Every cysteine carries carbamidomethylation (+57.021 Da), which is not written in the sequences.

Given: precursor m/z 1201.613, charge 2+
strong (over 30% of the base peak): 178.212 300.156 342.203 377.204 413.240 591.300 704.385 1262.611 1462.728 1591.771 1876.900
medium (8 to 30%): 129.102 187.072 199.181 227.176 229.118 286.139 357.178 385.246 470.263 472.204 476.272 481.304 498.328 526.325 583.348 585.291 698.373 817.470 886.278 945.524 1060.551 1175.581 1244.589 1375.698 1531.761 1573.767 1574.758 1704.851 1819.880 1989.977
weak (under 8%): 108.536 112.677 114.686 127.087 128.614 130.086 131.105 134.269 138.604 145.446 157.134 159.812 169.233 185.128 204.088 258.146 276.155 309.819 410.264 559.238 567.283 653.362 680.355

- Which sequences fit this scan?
  (ac)-ILDALGDLSSISDDQLLDVTEK (prob. 99%)

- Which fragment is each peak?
  129.102 -> y1-H2O, 130.086 -> y1-NH3, 258.146 -> y2-H2O, 276.155 -> y2, 286.139 -> internal-LGD, 300.156 -> internal-LDA, 342.203 -> internal-LLD, 357.178 -> internal-DQL, 377.204 -> y3, 413.240 -> internal-LDAL, 470.263 -> internal-DQLL, 472.204 -> internal-DDQL, 476.272 -> y4, 591.300 -> y5, 704.385 -> y6, 817.470 -> y7, 945.524 -> y8, 1060.551 -> y9, 1175.581 -> y10, 1262.611 -> y11, 1375.698 -> y12, 1462.728 -> y13, 1531.761 -> y14-H2O

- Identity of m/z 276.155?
  The annotation at m/z 276.155 is y2, which stands for the last 2 residues (EK), charge 1+.